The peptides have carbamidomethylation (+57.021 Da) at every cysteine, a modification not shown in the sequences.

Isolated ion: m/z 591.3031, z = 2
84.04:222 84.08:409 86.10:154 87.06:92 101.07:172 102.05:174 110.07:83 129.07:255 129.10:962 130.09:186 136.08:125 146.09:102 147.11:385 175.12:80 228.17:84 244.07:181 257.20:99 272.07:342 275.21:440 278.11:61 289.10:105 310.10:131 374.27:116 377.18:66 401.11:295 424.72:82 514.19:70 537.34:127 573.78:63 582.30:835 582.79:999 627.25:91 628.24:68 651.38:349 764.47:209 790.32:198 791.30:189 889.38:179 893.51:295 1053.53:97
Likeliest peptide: QCEINYVKK [99%]
Modifications: only the fixed ones | Explained intensity: 89% | From protein: Protein FRG1 (Frg1, P97376) | Protein positions: 204-212 | Order not shown by the fragments: none
Annotation: 84.04: imm E-H2O, 84.08: imm K-NH3, 86.10: imm L/I, 87.06: imm N, 101.07: a1, 102.05: imm E, 129.10: y1-H2O, 130.09: y1-NH3, 136.08: imm Y, 147.11: y1, 228.17: internal VK, 257.20: y2-H2O, 272.07: b2-NH3, 275.21: y2, 278.11: internal NY, 289.10: b2, 374.27: y3, 377.18: internal NYV, 401.11: b3-NH3, 514.19: b4-NH3, 537.34: y4, 582.30: prec-H2O^2, 582.79: prec-NH3^2, 627.25: b5-H2O, 628.24: b5-NH3, 651.38: y5, 764.47: y6, 790.32: b6-H2O, 791.30: b6-NH3, 889.38: b7-H2O, 893.51: y7, 1053.53: y8

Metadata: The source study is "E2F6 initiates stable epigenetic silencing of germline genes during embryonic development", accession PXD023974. The sample originates from Mus musculus. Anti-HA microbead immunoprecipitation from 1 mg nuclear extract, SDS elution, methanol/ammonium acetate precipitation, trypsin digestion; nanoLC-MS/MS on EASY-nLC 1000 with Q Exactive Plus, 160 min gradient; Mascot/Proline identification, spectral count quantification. Experimental condition: strain: E14TG2a embryonic stem cells; material: nuclear extract; genotype: 3xHA-E2F6 expressing; treatment: anti-HA immunoprecipitation. For these measurements the instrument was Q Exactive Plus.